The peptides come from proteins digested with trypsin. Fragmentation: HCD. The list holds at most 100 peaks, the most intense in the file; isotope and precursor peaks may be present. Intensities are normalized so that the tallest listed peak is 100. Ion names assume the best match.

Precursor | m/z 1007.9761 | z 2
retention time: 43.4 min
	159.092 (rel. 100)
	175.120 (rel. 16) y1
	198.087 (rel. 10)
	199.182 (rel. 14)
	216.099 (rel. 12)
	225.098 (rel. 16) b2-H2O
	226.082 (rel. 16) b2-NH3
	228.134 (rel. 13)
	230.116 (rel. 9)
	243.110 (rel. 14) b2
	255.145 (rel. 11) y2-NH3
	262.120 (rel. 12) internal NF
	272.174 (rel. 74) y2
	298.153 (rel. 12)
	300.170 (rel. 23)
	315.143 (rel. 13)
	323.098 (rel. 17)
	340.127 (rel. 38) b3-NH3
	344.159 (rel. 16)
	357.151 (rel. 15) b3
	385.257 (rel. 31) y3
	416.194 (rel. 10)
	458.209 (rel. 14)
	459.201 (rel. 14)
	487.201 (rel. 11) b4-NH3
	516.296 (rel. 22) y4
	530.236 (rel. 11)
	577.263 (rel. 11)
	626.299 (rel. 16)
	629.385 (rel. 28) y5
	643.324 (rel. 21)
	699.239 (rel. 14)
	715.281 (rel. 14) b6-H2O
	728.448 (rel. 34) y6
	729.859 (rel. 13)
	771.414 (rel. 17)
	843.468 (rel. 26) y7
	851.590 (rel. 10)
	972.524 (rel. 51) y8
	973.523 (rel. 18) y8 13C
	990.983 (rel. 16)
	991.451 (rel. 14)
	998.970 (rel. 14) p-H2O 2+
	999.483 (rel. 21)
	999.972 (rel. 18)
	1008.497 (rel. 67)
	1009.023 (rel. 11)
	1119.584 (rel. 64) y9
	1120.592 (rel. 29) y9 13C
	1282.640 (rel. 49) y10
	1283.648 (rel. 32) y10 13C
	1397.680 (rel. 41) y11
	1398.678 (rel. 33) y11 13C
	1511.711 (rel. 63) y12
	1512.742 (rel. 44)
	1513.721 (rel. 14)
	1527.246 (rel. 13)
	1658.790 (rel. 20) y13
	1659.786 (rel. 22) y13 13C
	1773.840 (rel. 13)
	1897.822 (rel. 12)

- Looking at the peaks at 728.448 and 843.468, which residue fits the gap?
  A difference of 115.020 is observed; it matches aspartate (D), residue mass 115.027.

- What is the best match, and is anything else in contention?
  QNNFNDYFEDVLMLPR (prob. 99%)

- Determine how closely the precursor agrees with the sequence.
  Calc. m/z 1007.9700, error +6.0 ppm.

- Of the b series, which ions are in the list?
  b2 and b3.

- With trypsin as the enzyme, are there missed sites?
  No.